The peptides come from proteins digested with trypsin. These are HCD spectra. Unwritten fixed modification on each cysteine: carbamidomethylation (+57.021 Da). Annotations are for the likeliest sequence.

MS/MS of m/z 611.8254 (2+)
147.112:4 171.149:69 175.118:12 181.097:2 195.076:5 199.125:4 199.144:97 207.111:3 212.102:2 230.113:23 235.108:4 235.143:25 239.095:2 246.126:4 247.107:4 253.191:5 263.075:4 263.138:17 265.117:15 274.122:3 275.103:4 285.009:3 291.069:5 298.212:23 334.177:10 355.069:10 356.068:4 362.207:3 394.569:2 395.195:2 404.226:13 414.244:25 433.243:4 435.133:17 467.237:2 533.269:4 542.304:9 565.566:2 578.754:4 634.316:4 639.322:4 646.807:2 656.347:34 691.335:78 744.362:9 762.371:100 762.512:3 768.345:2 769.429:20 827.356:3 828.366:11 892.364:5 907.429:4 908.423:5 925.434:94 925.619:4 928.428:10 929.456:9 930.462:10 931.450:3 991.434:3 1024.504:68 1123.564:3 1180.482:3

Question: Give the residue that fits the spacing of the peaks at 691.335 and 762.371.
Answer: It works out to 71.036, which fits alanine (A) (residue mass 71.037).

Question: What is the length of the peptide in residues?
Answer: Peptide length = 12 residues.

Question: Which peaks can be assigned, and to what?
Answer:
- y1, 175.118
- y4, 404.226
- y5, 533.269
- y6, 634.316
- y7, 691.335
- y8, 762.371
- y9, 925.434
- y10, 1024.504
- y11, 1123.564
- b2, 199.144
- b3, 298.212
- y8-H2O, 744.362
- y9-H2O, 907.429
- a2, 171.149
- int YA-CO, 207.111
- int AGT-H2O, 212.102
- int AGT, 230.113
- int YA, 235.108
- int VY-CO, 235.143
- int VY, 263.138
- int VYA, 334.177
- int VVY, 362.207
- int VVYA, 433.243

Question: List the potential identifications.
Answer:
1. VVVYAGTEASAR (confidence 99%)

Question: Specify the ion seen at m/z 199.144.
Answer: That's b2 at m/z 199.144, in other words the first 2 residues (VV), charge 1+.

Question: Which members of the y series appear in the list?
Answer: y1, y4, y5, y6, y7, y8, y9, y10 and y11.

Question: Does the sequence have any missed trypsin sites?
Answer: The peptide contains none.

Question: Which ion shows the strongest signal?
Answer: m/z 762.371 corresponds to y8, i.e. the last 8 residues (AGTEASAR), charge 1+.